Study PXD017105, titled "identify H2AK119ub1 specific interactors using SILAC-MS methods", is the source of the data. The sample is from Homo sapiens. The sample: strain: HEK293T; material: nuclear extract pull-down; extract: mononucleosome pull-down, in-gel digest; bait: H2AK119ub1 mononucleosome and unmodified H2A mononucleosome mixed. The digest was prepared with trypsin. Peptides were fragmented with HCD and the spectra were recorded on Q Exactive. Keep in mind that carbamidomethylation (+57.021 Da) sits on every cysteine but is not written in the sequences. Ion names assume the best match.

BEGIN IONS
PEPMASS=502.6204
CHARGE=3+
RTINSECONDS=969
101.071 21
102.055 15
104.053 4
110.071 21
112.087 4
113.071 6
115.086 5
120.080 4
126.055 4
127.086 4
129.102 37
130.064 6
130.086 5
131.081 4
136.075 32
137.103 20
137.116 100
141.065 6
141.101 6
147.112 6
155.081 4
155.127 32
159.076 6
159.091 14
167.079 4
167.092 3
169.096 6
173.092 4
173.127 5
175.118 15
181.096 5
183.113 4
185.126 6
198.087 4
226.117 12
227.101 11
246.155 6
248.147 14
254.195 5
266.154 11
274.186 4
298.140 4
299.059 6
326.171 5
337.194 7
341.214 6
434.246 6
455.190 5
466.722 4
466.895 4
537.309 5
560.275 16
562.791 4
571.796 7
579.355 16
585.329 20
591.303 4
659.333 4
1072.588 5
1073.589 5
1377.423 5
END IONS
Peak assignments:
155.127 → y1+ +K(+8)
254.195 → y2+ +V
579.355 → y5+ +PEV
1072.588 → y9+
585.329 → y10++ +P
266.154 → b2+ +K(+8)E
337.194 → b3+ +A
434.246 → b4+ +P
137.116 → y1-H2O+
248.147 → b2-H2O+
102.055 → Imm-E
104.053 → Imm-M
1073.589 → y9+ isotope
Candidate: K(+8)EAPPMEK(+8)PEVVK(+8) - secure
Theoretical neutral mass: 1504.8385 Da
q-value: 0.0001
Protein match: Small ribosomal subunit protein uS19 (RPS15, P62841)
Residues: 65-77
Precursor neutral mass: 1504.839 Da
Order not shown by the fragments: K1-E2, P5-K8, P9-V11